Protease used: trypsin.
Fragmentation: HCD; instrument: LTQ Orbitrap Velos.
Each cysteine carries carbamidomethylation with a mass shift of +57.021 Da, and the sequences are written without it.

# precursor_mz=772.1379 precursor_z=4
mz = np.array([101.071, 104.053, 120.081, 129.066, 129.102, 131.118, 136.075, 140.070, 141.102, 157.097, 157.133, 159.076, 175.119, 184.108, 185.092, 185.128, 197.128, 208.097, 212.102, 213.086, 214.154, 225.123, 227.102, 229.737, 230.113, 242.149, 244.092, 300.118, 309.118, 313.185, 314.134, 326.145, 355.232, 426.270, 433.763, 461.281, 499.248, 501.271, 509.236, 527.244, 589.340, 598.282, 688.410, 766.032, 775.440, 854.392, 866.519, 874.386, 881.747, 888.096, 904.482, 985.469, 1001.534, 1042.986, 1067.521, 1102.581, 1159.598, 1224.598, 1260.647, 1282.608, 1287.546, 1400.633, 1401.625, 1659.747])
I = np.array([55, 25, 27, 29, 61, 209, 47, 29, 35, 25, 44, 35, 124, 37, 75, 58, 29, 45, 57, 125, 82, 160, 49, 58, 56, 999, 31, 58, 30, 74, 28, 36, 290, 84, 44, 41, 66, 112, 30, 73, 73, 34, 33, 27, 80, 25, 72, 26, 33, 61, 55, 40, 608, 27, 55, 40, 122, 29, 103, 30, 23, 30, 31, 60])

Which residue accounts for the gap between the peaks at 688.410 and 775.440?
Spacing 87.030 -> serine (S), residue mass 87.032.

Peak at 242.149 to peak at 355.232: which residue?
The separation is 113.083, consistent with leucine or isoleucine (L/I) at residue mass 113.084.

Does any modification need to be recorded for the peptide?
No, nothing to report.

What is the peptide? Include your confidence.
IQIAPDSGGLPERSCMLTGTPESVQSAKR
P(correct): 0.99

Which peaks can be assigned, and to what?
242.149 b2 | 1001.534 y9 | 355.232 b3 | 225.123 b2-17 | 213.086 PD internal | 175.119 y1 | 1159.598 y11 | 501.271 y9(2+) | 1260.647 y12 | 426.270 b4 | 214.154 a2 | 775.440 y7 | 185.092 PD-28 internal | 313.185 QIA internal | 527.244 PDSGGL internal | 589.340 y5 | 185.128 IA internal | 300.118 PDS internal | 904.482 y8 | 1067.521 y19(2+) | 101.071 imm. Q | 227.102 PE internal | 157.133 IA-28 internal | 461.281 y4 | 1102.581 y10 | 159.076 TG internal | 688.410 y6 | 1224.598 y23(2+) | 314.134 PES internal | 104.053 imm. M

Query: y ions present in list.
y1, y4, y5, y6, y7, y8, y9, y10, y11, y12, y19 and y23.